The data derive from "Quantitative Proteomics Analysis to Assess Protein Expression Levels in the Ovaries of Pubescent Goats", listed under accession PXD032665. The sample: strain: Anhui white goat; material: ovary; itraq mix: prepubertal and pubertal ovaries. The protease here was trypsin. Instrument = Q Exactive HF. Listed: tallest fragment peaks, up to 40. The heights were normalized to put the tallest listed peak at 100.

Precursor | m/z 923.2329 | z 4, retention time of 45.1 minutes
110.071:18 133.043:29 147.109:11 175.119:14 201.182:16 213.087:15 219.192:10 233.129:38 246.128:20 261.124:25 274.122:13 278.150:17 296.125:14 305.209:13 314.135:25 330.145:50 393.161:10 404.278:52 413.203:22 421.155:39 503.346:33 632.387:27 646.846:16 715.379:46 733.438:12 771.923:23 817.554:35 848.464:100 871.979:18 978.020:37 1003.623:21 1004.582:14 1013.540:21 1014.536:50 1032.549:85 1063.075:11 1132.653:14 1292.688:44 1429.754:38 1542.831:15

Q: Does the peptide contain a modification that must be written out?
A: Yes, it has an iTRAQ 8-plex tag on the N-terminus, carbamidomethylation on C10, carbamidomethylation on C20 and an iTRAQ 8-plex tag on K26.

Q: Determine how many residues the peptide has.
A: Residue count: 27.

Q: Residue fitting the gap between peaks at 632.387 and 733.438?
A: Delta = 101.051; match: threonine (T) (residue mass 101.048).

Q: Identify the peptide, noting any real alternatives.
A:
1. [+304.2054]-VVETDPSPYC[+57.0215]IVAPDTVIHC[+57.0215]EGEPIK[+304.2054]R (confidence 99%)

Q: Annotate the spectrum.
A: 110.071 -> imm. H, 133.043 -> imm. C(cam), 175.119 -> y1, 213.087 -> int DP, 233.129 -> int PY-CO, 246.128 -> int C[+57.0215]I-CO, 261.124 -> int PY, 274.122 -> int C[+57.0215]I, 296.125 -> int TDP-H2O, 314.135 -> int TDP, 404.278 -> b1, 413.203 -> int PDTV, 421.155 -> int PYC[+57.0215], 503.346 -> b2, 632.387 -> b3, 646.846 -> y8(2+), 715.379 -> y9(2+), 733.438 -> b4, 771.923 -> y10(2+), 817.554 -> y4, 848.464 -> b5, 871.979 -> y12(2+), 978.020 -> y14(2+), 1003.623 -> y6, 1013.540 -> y15(2+), 1014.536 -> b7-H2O, 1032.549 -> b7, 1063.075 -> y16(2+), 1132.653 -> y7, 1292.688 -> b9, 1429.754 -> y9, 1542.831 -> y10

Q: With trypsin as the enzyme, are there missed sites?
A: The count is 1, after K26.

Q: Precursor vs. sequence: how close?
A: The computed m/z is 923.2336; the error is therefore -0.8 ppm.

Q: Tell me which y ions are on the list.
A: y1, y4, y6, y7, y8, y9, y10, y12, y14, y15 and y16.

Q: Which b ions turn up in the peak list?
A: b1, b2, b3, b4, b5, b7 and b9.